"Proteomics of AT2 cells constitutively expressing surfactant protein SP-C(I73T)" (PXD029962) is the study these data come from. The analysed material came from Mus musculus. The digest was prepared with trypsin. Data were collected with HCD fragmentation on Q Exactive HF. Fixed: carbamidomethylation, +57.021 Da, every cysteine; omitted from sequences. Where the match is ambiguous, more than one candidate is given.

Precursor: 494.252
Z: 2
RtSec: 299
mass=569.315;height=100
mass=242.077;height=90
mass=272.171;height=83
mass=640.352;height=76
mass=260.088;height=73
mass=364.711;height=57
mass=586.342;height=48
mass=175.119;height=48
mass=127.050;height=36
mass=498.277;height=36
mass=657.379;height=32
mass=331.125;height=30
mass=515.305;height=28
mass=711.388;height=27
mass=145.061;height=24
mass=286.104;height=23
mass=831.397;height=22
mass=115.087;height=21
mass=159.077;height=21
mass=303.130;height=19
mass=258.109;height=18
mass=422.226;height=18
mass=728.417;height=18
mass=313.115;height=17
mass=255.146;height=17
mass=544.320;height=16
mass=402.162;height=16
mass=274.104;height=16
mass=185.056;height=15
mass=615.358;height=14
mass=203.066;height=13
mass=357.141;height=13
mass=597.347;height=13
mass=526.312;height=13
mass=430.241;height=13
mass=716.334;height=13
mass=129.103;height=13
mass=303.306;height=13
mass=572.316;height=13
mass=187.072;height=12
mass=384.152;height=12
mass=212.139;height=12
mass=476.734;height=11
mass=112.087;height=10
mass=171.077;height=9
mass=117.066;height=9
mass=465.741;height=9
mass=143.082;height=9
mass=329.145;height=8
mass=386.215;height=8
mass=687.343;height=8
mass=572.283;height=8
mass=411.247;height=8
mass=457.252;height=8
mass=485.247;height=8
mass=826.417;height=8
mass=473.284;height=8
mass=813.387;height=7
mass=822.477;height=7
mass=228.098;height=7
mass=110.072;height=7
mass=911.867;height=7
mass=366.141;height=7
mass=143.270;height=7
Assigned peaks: 112.09 R-NH3 immonium; 115.09 internal AA-CO; 117.07 a2; 127.05 b2-H2O; 143.08 internal AA; 145.06 b2; 159.08 internal AS; 175.12 y1; 185.06 internal SD-H2O; 187.07 internal DA; 203.07 internal SD; 242.08 b3-H2O; 255.15 y2-NH3; 258.11 internal DAA; 260.09 b3; 272.17 y2; 274.10 internal SDA; 303.13 a4; 313.12 b4-H2O; 329.15 internal DAAA; 331.13 b4; 364.71 y7++; 384.15 b5-H2O; 386.22 internal AASR; 402.16 b5; 411.25 y3-NH3; 422.23 y8++; 465.74 y9++; 485.25 precursor-H2O++; 498.28 y4-NH3; 515.31 y4; 569.32 y5-NH3; 586.34 y5; 640.35 y6-NH3; 657.38 y6; 711.39 y7-NH3; 716.33 b8; 728.42 y7; 813.39 b9; 826.42 y8-NH3
Proposed peptide: GSDAAASRPR
Confidence: 0.99
Modified residues: none; Elemental formula: C38H66N16O15; Calculated monoisotopic mass: 986.4894 Da; Matched intensity: 81%; Cleavages seen: 8 of 9; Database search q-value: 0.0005; Protein match: Large ribosomal subunit protein eL6 (Rpl6, P47911); Residues: 20-29; Species: Mus musculus; Precursor neutral mass: 986.489 Da; Order not shown by the fragments: S7-R8